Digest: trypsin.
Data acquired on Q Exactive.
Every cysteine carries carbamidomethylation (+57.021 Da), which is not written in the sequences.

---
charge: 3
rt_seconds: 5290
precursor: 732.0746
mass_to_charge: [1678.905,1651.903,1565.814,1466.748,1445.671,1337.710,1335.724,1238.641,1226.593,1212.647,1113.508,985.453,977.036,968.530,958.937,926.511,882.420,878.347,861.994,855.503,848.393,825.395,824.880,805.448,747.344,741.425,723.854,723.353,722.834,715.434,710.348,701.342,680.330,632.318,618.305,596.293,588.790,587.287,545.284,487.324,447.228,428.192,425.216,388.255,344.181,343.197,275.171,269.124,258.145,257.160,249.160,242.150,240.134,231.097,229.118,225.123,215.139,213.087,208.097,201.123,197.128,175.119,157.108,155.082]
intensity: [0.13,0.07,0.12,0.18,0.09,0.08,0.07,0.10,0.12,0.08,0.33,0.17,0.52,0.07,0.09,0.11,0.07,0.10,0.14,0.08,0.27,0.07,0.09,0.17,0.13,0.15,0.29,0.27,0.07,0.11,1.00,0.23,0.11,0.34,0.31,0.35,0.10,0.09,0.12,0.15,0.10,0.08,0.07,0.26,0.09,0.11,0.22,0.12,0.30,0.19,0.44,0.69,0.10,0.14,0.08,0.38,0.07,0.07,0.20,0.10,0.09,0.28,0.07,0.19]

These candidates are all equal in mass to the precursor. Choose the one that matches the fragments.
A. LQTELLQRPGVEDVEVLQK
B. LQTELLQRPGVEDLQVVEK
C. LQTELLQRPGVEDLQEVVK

Option A, LQTELLQRPGVEDVEVLQK.

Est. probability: 0.99
Matched peaks:
225.12	b2-17
242.15	b2
257.16	y2-18
258.15	y2-17
275.17	y2
343.20	b3
344.18	internal TEL
388.26	y3
487.32	y4
715.43	y6
805.45	y14^2+
861.99	y15^2+
926.51	y16^2+
968.53	y17-17^2+
977.04	y17^2+
1212.65	y11